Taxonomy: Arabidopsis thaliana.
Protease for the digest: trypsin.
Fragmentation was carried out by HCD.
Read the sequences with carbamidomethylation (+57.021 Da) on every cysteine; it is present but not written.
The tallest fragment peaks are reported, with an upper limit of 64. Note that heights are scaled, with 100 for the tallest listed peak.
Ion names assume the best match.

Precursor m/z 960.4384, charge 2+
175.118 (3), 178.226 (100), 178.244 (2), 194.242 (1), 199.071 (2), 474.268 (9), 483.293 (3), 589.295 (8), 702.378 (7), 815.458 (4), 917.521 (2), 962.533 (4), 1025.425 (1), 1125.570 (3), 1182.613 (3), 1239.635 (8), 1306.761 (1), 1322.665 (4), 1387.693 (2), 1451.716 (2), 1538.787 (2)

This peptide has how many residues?
17 residues long.

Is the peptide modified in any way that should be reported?
Yes, it is modified: oxidation on M6 and deamidation on N13.

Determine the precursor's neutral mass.
Multiplying (m/z − 1.00728) by 2 gives a neutral mass of 1918.862 Da.

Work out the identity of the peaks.
175.118 -> y1+ +R | 474.268 -> y4+ +GIE | 589.295 -> y5+ +N(deam) | 702.378 -> y6+ +L | 815.458 -> y7+ +I | 962.533 -> y8+ +F | 1182.613 -> y10+ +GY | 1239.635 -> y11+ +G | 1322.665 -> y12-CH4SO+ | 1451.716 -> y13-CH4SO+ | 199.071 -> b2-H2O+

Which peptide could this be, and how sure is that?
ESTSEM(ox)GGYFILN(deam)GIER
Reliability: 99%

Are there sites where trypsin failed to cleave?
It has none.

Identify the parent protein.
DNA-directed RNA polymerase I subunit 2 (NRPA2, F4I366), residues 148 to 164; it is shared, with other genes numbering 1.